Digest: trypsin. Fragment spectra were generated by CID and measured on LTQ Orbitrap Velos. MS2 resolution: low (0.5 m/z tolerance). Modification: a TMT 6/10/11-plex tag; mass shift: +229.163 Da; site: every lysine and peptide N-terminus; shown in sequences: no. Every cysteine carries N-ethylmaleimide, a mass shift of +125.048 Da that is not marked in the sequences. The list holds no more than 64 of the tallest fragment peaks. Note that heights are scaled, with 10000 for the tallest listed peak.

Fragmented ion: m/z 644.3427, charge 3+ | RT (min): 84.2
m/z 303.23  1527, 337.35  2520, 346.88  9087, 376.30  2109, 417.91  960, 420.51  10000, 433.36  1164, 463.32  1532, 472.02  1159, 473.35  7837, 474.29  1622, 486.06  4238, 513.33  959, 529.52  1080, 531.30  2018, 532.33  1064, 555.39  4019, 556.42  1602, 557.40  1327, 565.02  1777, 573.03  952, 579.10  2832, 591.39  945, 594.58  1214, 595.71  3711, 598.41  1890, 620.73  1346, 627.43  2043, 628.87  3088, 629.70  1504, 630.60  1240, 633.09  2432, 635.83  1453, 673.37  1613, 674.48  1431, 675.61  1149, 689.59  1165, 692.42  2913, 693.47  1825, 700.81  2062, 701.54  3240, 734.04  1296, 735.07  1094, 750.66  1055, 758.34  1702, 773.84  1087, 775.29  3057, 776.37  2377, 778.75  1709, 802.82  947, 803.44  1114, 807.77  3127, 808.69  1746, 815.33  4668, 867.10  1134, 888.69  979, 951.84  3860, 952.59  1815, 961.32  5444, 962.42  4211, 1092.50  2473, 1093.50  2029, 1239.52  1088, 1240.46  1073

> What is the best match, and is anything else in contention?
IIVHFMWEDVEQR 99%

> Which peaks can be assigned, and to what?
| m/z | ion |
|---|---|
| 303.23 | y2 |
| 346.88 | b4++ |
| 420.51 | b5++ |
| 486.06 | b6++ |
| 531.30 | y4 |
| 555.39 | b3 |
| 556.42 | b3 isotope |
| 579.10 | b7++ |
| 620.73 | y9++ |
| 692.42 | b4 |
| 700.81 | b9++ |
| 750.66 | b10++ |
| 758.34 | y6-NH3 |
| 775.29 | y6 |
| 815.33 | b11++ |
| 952.59 | b6-H2O |
| 961.32 | y7 |
| 962.42 | y7 isotope |
| 1092.50 | y8 |
| 1093.50 | y8 isotope |
| 1239.52 | y9 |

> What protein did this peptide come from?
Ubiquinol-cytochrome c reductase complex assembly factor 1 (Uqcc1, Q9CWU6), residues 170 to 182.

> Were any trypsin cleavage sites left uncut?
There are none.